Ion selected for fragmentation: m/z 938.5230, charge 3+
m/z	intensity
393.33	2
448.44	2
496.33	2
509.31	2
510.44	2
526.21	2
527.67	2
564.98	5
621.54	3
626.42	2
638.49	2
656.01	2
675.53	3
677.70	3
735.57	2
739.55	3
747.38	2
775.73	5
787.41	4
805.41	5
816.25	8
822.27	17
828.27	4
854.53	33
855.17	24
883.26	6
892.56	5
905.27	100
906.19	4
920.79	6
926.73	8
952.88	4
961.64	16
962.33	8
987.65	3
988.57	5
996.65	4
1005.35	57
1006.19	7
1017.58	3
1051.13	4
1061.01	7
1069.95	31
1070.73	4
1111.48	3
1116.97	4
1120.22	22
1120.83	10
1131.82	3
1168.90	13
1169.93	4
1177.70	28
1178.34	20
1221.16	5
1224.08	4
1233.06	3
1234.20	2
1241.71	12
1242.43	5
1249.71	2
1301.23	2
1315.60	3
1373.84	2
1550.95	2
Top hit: MSIQDTESITPQQLINIR(+10)PVIASIK(+8) [confident, 99%]
Precursor mass error: -0.6 ppm; Share of listed intensity explained: 61%; Cleavages seen: 10 of 24; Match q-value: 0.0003; Protein: DNA-directed RNA polymerase subunit beta (rpoB, A6QEJ4); Species: Staphylococcus aureus; Measured neutral mass: 2812.547 Da; Order taken from the database: M1-Q4, P11-I15, N16-R18, V20-K25
What each peak is:
638.49 → y6
735.57 → y7
564.98 → y10 2+
854.53 → y15 2+
905.27 → y16 2+
961.64 → y17 2+
1069.95 → y19 2+
1120.22 → y20 2+
1177.70 → y21 2+
805.41 → b7
892.56 → b8
1168.90 → y21-H2O 2+
822.27 → y22-H2O 3+
1005.35 → b9 or y18 2+
1241.71 → y11 or y22 2+

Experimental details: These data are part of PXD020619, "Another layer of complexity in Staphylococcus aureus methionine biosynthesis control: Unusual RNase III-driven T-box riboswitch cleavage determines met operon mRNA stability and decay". The sample was obtained from Staphylococcus aureus subsp. aureus str. Newman. The sample: strain: Newman; material: cells; medium: chemically defined medium without methionine; treatment: methionine addition after methionine deprivation; dose: 10 mM methionine. Peptides were produced with trypsin as the protease. Expect fragment mass errors of up to 0.5 m/z.